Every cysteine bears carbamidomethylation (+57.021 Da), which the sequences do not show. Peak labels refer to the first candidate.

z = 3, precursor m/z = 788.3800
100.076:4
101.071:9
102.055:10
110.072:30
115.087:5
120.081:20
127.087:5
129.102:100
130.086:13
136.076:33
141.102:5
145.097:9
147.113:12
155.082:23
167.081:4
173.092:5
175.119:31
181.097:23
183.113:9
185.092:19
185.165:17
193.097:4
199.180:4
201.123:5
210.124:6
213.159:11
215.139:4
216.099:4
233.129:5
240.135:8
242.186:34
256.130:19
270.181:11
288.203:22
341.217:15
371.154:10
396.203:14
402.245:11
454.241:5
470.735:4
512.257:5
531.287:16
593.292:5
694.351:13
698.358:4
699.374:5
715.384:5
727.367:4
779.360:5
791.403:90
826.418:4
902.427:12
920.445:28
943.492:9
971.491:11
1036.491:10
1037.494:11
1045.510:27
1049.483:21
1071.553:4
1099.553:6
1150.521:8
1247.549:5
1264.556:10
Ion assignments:
791.403,y6
136.076,immonium Y
175.119,y1
920.445,y7
1045.510,y17 2+
155.082,b2-H2O
288.203,y2
1049.483,y8
120.081,immonium F
256.130,b3-H2O
531.287,y4
396.203,y6 2+
694.351,y5
902.427,y7-H2O
402.245,y3
971.491,b9
1036.491,y17-H2O 2+
102.055,immonium E
101.071,immonium Q
145.097,a2
943.492,a9
1099.553,b10
1247.549,y10-NH3
454.241,int. PARE
699.374,a7
173.092,b2
698.358,int. PAREPF
216.099,int. NT
727.367,b7
1071.553,a10
Top candidate: ATTPAREPFQNTEEPYENIR (almost certain)
PTMs: none; Chemical formula: C102H155N29O36; Calculated monoisotopic mass: 2362.1190 Da; Precursor mass error: -0.3 ppm; Share of listed intensity explained: 53%; Bond coverage: 13 of 19; Source protein: Paired immunoglobulin-like type 2 receptor alpha (PILRA, Q9UKJ1); Location: 231-250; Protein's organism: Homo sapiens; Neutral mass: 2362.118 Da

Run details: Source organism: Homo sapiens. Sample details: material: peripheral blood mononuclear cells; treatment: untreated control; extract: cytoplasmic proteins; method: LC-MS/MS, Q Exactive. Cleavage enzyme: trypsin. MS2 fragmentation method: HCD.